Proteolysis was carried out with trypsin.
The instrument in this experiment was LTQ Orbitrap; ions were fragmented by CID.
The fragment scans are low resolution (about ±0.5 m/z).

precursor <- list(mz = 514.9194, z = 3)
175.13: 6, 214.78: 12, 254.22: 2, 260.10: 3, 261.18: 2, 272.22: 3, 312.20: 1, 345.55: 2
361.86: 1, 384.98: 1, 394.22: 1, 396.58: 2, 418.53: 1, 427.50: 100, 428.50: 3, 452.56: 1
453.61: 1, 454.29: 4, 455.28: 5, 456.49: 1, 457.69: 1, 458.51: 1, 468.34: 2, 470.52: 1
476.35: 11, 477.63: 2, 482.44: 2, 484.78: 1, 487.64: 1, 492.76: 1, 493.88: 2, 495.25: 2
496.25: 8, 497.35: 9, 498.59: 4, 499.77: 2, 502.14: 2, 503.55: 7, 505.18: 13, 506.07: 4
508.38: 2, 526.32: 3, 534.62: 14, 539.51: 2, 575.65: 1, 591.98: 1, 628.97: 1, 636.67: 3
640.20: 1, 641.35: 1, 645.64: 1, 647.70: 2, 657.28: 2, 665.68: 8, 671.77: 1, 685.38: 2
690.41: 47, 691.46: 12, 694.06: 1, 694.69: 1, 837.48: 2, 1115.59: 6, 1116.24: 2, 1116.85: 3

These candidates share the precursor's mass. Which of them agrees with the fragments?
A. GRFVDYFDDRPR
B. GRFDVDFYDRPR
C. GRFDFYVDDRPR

Best fit: B
The matched b and y ions number 10 for A, 16 for B and 11 for C.

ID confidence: near certain, 99%
Identified fragments:
m/z 175.13: y1
m/z 272.22: y2
m/z 214.78: y3++
m/z 427.50: y6++
m/z 534.62: y8++
m/z 665.68: y10++
m/z 496.25: y11+++
m/z 476.35: b4
m/z 690.41: b6
m/z 1115.59: b9
m/z 636.67: b10++
m/z 254.22: y2-H2O
m/z 526.32: y4-NH3
m/z 691.46: b6 13C